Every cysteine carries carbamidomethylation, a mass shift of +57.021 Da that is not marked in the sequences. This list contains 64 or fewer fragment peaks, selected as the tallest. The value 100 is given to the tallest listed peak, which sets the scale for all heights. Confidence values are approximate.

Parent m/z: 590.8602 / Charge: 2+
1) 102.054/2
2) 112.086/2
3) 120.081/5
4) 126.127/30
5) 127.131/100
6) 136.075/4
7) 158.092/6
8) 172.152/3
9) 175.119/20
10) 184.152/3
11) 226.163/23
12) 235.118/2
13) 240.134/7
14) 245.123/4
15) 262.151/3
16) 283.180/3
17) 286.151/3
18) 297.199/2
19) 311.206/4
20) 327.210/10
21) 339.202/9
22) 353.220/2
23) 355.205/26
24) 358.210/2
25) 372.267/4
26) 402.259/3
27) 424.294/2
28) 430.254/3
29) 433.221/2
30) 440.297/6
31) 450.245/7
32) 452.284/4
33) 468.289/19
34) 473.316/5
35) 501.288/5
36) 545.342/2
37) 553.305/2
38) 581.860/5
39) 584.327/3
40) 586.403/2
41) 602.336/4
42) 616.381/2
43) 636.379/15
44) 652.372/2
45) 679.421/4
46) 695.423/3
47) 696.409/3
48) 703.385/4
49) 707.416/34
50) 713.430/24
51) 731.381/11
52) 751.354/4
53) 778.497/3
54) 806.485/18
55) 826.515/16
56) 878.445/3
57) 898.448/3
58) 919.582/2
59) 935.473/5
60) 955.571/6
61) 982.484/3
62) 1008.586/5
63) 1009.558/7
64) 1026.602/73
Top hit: PKELPAAVISR
Match probability: 0.90
Bonds covered: 9 of 10 | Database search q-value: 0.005 | Organism: Actinosynnema pretiosum | Neutral mass: 1179.706 Da | Specificity: one end was not made by the enzyme
Peak labels: 175.119 = y(1); 262.151 = y(2); 545.342 = y(5); 616.381 = y(6); 713.430 = y(7); 826.515 = y(8); 955.571 = y(9); 355.205 = b(3); 468.289 = b(4); 636.379 = b(6); 707.416 = b(7); 806.485 = b(8); 919.582 = b(9); 158.092 = y(1)-NH3; 245.123 = y(2)-NH3; 358.210 = y(3)-NH3; 695.423 = y(7)-H2O; 696.409 = y(7)-NH3; 327.210 = a(3); 679.421 = a(7); 581.860 = prec-H2O++; 240.134 = internal PAA; 339.202 = internal PAAV; 353.220 = internal LPAA; 102.054 = immonium E; 112.086 = immonium R-NH3

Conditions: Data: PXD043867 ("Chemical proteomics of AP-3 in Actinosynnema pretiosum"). Sample source (organism): Actinosynnema pretiosum. Sample conditions: strain: ATCC 31280; material: mycelium cell lysate; genotype: wild type; extract: photoaffinity probe pull-down, streptavidin enrichment; tmt mix: dead-YNE control probe (126) and QG-YNE AP-3 probe (127). Protease used: trypsin. Fragmentation was carried out by HCD, with Orbitrap Fusion Lumos as the instrument.